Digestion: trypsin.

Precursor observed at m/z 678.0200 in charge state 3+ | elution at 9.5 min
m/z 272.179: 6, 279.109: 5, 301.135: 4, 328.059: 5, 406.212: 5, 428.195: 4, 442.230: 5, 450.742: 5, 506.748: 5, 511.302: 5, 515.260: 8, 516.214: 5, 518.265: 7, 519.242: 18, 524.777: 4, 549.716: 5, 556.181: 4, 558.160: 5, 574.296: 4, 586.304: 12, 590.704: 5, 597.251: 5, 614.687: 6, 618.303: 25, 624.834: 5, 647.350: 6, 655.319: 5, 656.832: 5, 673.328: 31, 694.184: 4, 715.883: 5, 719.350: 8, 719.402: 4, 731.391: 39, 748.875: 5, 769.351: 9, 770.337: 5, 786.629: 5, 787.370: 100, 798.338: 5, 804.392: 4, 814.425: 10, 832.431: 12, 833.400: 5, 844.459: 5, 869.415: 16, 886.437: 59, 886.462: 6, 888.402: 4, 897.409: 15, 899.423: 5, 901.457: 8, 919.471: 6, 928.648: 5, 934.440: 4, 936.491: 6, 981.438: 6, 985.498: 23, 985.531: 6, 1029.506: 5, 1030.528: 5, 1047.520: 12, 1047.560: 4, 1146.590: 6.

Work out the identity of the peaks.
[(515.260, "y4"), (586.304, "y5 +A"), (673.328, "y6 +S"), (787.370, "y7 +N"), (886.437, "y8 +V"), (985.498, "y9 +V"), (519.242, "b4"), (618.303, "b5 +V"), (731.391, "b6 +I"), (832.431, "b7 +T"), (919.471, "b8 +S"), (1047.520, "b9 +Q"), (1146.590, "b10 +V"), (655.319, "y6-H2O"), (769.351, "y7-H2O"), (770.337, "y7-NH3"), (869.415, "y8-NH3"), (748.875, "y14-NH3++"), (814.425, "b7-H2O"), (901.457, "b8-H2O"), (1029.506, "b9-H2O")]

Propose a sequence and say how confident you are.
{"FAHYVITSQVVNSANEPR": "almost certain"}

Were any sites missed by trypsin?
No site was missed.

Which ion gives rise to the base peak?
That's y7 at m/z 787.370, in other words the last 7 residues (NSANEPR), charge 1+.